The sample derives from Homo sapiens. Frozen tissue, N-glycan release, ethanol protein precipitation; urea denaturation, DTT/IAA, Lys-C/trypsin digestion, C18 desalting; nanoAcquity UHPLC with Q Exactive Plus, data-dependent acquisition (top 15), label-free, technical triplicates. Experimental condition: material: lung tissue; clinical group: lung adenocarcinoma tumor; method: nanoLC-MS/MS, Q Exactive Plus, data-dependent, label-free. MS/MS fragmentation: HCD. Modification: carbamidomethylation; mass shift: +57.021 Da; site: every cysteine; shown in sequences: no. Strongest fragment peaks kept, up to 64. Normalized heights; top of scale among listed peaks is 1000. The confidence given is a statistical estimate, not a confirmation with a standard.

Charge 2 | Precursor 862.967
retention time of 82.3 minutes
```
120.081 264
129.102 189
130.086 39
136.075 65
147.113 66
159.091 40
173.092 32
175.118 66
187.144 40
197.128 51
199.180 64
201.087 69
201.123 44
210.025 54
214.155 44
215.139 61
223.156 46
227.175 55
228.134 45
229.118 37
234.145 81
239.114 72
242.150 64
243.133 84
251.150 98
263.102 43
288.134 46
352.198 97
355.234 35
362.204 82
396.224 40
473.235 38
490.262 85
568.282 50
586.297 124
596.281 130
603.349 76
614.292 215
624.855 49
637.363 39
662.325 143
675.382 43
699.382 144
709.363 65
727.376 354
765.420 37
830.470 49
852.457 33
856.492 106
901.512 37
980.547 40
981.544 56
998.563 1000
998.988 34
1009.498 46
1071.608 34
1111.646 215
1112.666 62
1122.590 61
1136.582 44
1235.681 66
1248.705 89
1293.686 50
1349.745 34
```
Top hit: FN(deam)LTHLPANLLQGASK
Match probability: 0.99
Molecular formula: C78H125N21O23; Calculated monoisotopic mass: 1723.9257 Da; Share of listed intensity explained: 82%; From protein: Leucine-rich alpha-2-glycoprotein (LRG1, P02750); Position in protein: 78-93; Order taken from the database: F1-N2, G13-A14
Peaks accounted for:
immonium F	120.081
y1-H2O	129.102
y1-NH3	130.086
y1	147.113
int LT-CO	187.144
int LT-H2O	197.128
int LL-CO	199.180
int N(deam)L-CO	201.123
int LQ-CO	214.155
int LT	215.139
int HL-CO	223.156
int LL	227.175
int NL	228.134
int N(deam)L	229.118
y2	234.145
int TH	239.114
int LQ	242.150
int HL	251.150
b2	263.102
int LTH	352.198
int LLQ	355.234
y4	362.204
int LPAN	396.224
y5-NH3	473.235
y5	490.262
a5	586.297
b5-H2O	596.281
y6	603.349
b5	614.292
y12 2+	624.855
int PANLLQ	637.363
y13 2+	675.382
a6	699.382
b6-H2O	709.363
b6	727.376
y8	830.470
y9	901.512
y10-H2O	980.547
y10-NH3	981.544
y10	998.563
b9	1009.498
y11	1111.646
b10	1122.590
b11	1235.681
y12	1248.705
y13	1349.745